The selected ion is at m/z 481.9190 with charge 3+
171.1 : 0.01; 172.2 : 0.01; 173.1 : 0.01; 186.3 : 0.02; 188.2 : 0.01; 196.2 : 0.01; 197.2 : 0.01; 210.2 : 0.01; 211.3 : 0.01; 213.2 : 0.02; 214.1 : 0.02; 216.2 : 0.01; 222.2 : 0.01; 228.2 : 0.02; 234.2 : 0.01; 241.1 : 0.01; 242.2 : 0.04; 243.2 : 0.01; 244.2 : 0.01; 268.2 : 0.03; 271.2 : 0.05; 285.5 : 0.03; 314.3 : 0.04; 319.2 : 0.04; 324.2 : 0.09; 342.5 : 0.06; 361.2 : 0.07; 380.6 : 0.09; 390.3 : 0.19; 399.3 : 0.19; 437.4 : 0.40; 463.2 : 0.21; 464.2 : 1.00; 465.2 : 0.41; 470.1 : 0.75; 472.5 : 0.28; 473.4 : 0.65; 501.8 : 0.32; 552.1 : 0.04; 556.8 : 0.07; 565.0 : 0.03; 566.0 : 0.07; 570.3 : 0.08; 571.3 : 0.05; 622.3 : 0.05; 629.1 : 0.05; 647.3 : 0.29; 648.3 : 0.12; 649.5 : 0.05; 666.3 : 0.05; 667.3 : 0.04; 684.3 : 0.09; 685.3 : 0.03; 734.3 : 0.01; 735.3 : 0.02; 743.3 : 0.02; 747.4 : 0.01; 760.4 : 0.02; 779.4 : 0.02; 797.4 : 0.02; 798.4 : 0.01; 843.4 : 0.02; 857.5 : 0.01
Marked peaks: y6 647.3, y6++ 324.2, y7 +L 760.4, y7++ 380.6, y8++ +N 437.4, y9++ +A 473.4, y10++ +G 501.8, y11++ +Q 566.0, y12++ +L 622.3, b3 +EAL 314.3, b6 +QGA 570.3, b7 +N 684.3, b8++ +L 399.3, y2-H2O 242.2, y9-H2O++ 464.2, y11-H2O++ 556.8, b7-H2O 666.3, b8-H2O++ 390.3, y6 13C 648.3, b7 13C 685.3
Best hit: EALQGANLN(+0.98)GSQIK
Certainty: 85%
Competing matches: EALQGANLNGSQ(+0.98)IK (10%)
Same sequence; the site is what is uncertain.
Mods: deamidation on N9 | Elemental formula: C60H102N18O23 | Backbone bonds with an ion: 7 of 13

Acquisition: The sample was sourced from Arabidopsis thaliana. The protease used was trypsin. Tandem mass spectra were obtained on LTQ Orbitrap Velos. Fragments were measured at unit resolution, so match them within 0.5 m/z.